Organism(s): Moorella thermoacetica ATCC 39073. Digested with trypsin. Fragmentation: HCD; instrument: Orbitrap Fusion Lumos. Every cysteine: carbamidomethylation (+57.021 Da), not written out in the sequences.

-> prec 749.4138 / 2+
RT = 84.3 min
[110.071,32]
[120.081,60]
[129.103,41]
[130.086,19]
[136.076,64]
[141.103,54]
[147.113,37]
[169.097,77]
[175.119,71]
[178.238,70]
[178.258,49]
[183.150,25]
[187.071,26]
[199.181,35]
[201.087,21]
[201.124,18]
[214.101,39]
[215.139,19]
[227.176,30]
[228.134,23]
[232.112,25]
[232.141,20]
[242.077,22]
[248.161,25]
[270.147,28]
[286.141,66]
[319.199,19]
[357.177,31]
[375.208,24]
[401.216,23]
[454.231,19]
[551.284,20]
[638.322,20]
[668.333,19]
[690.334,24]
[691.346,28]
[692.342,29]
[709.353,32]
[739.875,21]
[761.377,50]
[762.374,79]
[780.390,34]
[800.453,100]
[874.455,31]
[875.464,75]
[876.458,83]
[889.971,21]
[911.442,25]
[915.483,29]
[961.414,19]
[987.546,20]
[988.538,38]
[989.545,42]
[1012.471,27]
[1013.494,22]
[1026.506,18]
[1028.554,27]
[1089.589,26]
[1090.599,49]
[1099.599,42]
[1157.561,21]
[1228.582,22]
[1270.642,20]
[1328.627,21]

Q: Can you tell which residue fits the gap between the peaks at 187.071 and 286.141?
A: Observed difference: 99.070. Matching residue: valine (V). Residue mass: 99.068.

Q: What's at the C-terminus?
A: K (lysine).

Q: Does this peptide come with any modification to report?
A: Negative.

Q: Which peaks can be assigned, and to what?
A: y1 +K 147.113, y2 +T 248.161, y8 800.453, y9 +D 915.483, y10 +L 1028.554, y11 +A 1099.599, b2 +DA 187.071, b3 +V 286.141, y1-H2O 129.103, y1-NH3 130.086

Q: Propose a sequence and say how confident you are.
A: DAVIALDPAGDLVTK, probability 99%
Looks chimeric with: GSDFTLLAQQMAGR (2+), giving y1 175.119, y2 232.141, y6 690.334, y7 761.377, y8 874.455, y9 987.546